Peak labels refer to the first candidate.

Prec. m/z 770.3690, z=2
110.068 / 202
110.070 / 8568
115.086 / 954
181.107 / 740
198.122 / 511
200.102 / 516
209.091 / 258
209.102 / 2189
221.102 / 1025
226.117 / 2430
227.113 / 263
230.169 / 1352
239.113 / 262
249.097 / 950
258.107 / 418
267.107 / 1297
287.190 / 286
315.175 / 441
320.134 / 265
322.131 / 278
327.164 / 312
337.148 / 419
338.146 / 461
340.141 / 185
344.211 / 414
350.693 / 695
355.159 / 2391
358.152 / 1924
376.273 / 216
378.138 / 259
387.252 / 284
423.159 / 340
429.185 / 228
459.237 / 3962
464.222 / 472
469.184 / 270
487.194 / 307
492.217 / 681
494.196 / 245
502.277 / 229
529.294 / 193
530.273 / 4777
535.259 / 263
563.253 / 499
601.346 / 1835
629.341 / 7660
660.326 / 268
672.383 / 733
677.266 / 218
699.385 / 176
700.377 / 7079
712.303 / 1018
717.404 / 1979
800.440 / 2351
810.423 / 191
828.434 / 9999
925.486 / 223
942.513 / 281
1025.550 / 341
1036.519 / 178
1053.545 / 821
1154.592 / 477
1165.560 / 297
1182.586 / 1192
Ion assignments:
| m/z | ion |
|---|---|
| 358.152 | y3 +HAM |
| 487.194 | y4 +E |
| 712.303 | y6 +PQ |
| 287.190 | b1 +[TMT6plex]-G |
| 344.211 | b2 +G |
| 459.237 | b3 +D |
| 530.273 | b4 +A |
| 629.341 | b5 +V |
| 700.377 | b6 +A |
| 828.434 | b7 +Q |
| 925.486 | b8 +P |
| 1053.545 | b9 +Q |
| 1182.586 | b10 +E |
| 660.326 | b11++ +H |
| 340.141 | y3-H2O |
| 469.184 | y4-H2O |
| 810.423 | b7-H2O |
| 1036.519 | b9-NH3 |
| 1165.560 | b10-NH3 |
| 502.277 | a4 |
| 601.346 | a5 |
| 672.383 | a6 |
| 800.440 | a7 |
| 1025.550 | a9 |
| 1154.592 | a10 |
| 181.107 | int(HA-CO) |
| 198.122 | int(QP-CO) |
| 200.102 | int(AQ) |
| 209.102 | int(HA) |
| 226.117 | int(QP) |
| 239.113 | int(EH-CO) |
| 249.097 | int(EH-H2O) |
| 258.107 | int(QE) |
| 267.107 | int(EH) |
| 320.134 | int(EHA-H2O) |
| 337.148 | int(PQE-H2O) |
| 338.146 | int(EHA) |
| 355.159 | int(PQE) |
| 492.217 | int(PQEH) |
| 563.253 | int(PQEHA) |
| 110.070 | imm. H |
| 230.169 | cleaved tag |
Candidate peptides:
1. [TMT6plex]-GGDAVAQPQEHAM	99%
Precursor error: -7.5 ppm
Bonds covered: 11 of 12
Residues the ladder does not order: A12-M13

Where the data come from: Protease: trypsin. Dissociation method: HCD.